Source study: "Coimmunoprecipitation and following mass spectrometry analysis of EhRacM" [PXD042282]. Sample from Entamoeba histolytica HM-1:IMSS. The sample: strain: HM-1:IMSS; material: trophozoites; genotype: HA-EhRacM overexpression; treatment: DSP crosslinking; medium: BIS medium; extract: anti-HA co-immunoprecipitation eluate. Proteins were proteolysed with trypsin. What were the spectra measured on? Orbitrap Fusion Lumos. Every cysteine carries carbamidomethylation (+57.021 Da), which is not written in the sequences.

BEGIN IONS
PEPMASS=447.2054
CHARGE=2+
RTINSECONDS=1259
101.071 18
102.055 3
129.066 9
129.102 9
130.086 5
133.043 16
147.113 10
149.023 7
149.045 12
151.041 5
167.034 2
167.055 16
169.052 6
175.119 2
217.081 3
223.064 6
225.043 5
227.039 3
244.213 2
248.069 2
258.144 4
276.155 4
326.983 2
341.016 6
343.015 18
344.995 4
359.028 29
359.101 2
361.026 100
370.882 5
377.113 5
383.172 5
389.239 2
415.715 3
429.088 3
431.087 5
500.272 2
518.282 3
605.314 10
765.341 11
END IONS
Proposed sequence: GACSEIEK
Confidence: 99%
Molecular formula: C35H60N10O15S
Monoisotopic mass: 892.3960 Da
Mass error: +0.2 ppm
Explained intensity: 32%
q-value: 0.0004
Protein match: Alcohol dehydrogenase, putative (EHI_125950, C4LVY0)
Stretches of unproven order: G1-A2
Peaks accounted for: 101.071 -> a2 | 102.055 -> immonium E | 129.066 -> b2 | 129.102 -> y1-H2O | 130.086 -> y1-NH3 | 133.043 -> immonium C(cam) | 147.113 -> y1 | 258.144 -> y2-H2O | 276.155 -> y2 | 359.101 -> int(CSE-H2O) | 377.113 -> int(CSE) | 383.172 -> y6++ | 389.239 -> y3 | 500.272 -> y4-H2O | 518.282 -> y4 | 605.314 -> y5 | 765.341 -> y6